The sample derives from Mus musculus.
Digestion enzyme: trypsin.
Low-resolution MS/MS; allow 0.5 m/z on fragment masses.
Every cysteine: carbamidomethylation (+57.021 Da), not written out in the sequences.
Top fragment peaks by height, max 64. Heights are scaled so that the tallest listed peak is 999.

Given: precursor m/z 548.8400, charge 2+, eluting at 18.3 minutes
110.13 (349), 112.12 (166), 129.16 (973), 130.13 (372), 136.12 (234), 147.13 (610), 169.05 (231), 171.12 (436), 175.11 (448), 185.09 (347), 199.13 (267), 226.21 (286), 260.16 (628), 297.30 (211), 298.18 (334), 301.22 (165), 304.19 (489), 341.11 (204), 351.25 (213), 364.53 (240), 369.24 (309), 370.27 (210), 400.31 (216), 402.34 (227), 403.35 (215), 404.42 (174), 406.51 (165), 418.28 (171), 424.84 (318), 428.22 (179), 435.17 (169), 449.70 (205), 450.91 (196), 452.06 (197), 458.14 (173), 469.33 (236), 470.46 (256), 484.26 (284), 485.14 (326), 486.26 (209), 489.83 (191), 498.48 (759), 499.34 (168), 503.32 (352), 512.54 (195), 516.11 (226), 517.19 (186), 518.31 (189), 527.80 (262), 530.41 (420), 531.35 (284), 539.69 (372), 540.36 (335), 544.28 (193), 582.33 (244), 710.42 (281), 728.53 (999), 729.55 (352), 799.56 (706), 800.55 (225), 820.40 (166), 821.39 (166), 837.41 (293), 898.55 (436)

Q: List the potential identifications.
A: {"TPVAPKKDLK": "99%"}

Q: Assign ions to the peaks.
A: 129.16: y1-H2O | 147.13: y1 | 171.12: a2 | 199.13: b2 | 260.16: y2 | 298.18: b3 | 351.25: b4-H2O | 369.24: b4 | 400.31: y7++ | 498.48: y9++ | 503.32: y4 | 539.69: parent-H2O++ | 710.42: y6-H2O | 728.53: y6 | 729.55: y6 iso1 | 799.56: y7 | 800.55: y7 iso1 | 820.40: b8-NH3 | 837.41: b8 | 898.55: y8

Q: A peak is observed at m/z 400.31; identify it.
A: It is y7++ at m/z 400.31: the last 7 residues (APKKDLK), charge 2+.

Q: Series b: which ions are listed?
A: b2, b3, b4 and b8.

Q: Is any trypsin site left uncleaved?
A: 2, on the C-terminal side of K6 and K7.